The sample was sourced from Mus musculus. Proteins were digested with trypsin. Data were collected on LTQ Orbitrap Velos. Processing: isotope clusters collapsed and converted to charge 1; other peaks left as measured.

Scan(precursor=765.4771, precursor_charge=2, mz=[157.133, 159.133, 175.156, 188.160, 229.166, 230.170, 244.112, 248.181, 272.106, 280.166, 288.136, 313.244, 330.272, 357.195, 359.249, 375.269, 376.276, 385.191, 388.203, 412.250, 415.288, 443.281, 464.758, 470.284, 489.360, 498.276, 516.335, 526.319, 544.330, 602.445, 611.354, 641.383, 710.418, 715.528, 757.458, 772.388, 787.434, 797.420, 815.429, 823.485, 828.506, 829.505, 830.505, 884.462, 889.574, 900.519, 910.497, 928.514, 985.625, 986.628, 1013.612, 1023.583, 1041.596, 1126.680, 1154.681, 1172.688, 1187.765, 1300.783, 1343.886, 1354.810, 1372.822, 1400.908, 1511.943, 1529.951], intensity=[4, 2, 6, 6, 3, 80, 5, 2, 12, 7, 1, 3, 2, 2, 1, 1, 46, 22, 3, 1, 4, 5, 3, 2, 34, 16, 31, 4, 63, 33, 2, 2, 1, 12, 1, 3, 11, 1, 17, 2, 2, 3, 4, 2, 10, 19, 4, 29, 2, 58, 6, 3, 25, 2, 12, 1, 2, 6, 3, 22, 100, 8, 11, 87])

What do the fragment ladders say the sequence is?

The uncharged mass of the precursor at m/z 765.4771 (2+) is 1528.940 Da.

y series, read from the C-terminus, starting from water plus a proton (19.018):
y1 376.276: +357.258 = K(+229.16)
y2 489.360: +113.084 = L/I
y3 602.445: +113.085 = L/I
y4 715.528: +113.083 = L/I
y5 889.574: +174.046 = C(+71.04)
y6 986.628: +97.054 = P
y7 1343.886: +357.258 = K(+229.16)
y8 1400.908: +57.022 = G
End of the y ladder to MH+: 129.04 = E

Here is the b series, read from the N-terminus and starting from a proton (1.007):
b? 544.330: +543.323 = a gap consistent with K(+229.16) + W
b? 641.383: +97.053 = P
b? 815.429: +174.046 = C(+71.04)
b? 928.514: +113.085 = L/I
b? 1041.596: +113.082 = L/I
b? 1154.681: +113.085 = L/I
From the last b ion to the whole peptide (MH+, less water): 357.26 = K(+229.16)

The spectrum matches EGK(tmt)PC(pam)IIIK(tmt), whose calculated mass is 1528.942 Da. The steps do not tell L from I, so the letters chosen there are not shown by the ladders.

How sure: 0.99
Ion assignments: 230.170 [intact tag]; 244.112 [int PC(pam)-CO]; 272.106 [int PC(pam)]; 288.136 [int C(pam)I]; 359.249 [y1-NH3+]; 376.276 [y1+]; 385.191 [int PC(pam)I]; 415.288 [int GK(tmt)]; 464.758 [b6++]; 489.360 [y2+]; 498.276 [int PC(pam)II]; 516.335 [a3+]; 526.319 [b3-H2O+]; 544.330 [b3+]; 602.445 [y3+]; 641.383 [b4+]; 715.528 [y4+]; 787.434 [a5+]; 797.420 [b5-H2O+]; 815.429 [b5+]; 889.574 [y5+]; 900.519 [a6+]; 910.497 [b6-H2O+]; 928.514 [b6+]; 986.628 [y6+]; 1023.583 [b7-H2O+]; 1041.596 [b7+]; 1126.680 [a8+]; 1154.681 [b8+]; 1343.886 [y7+]; 1400.908 [y8+]; 1529.951 [prec+]